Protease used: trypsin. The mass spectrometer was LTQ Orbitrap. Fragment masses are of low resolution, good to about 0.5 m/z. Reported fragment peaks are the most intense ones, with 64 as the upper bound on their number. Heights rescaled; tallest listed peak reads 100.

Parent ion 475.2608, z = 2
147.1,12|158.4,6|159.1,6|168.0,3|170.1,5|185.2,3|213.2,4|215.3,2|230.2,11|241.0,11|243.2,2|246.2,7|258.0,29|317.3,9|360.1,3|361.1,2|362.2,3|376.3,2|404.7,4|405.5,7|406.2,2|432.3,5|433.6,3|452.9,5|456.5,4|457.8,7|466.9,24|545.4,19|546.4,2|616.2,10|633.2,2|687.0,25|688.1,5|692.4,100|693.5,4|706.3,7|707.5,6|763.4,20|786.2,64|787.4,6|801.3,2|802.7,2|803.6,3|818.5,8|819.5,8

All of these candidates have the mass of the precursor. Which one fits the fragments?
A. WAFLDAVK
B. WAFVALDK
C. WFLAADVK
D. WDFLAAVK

A fits best.

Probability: 0.99
Matched peaks: 147.1 y1 | 246.2 y2 | 317.3 y3 | 432.3 y4 | 545.4 y5 | 692.4 y6 | 763.4 y7 | 258.0 b2 | 633.2 b5 | 803.6 b7 | 230.2 a2 | 546.4 y5 isotope | 693.5 y6 isotope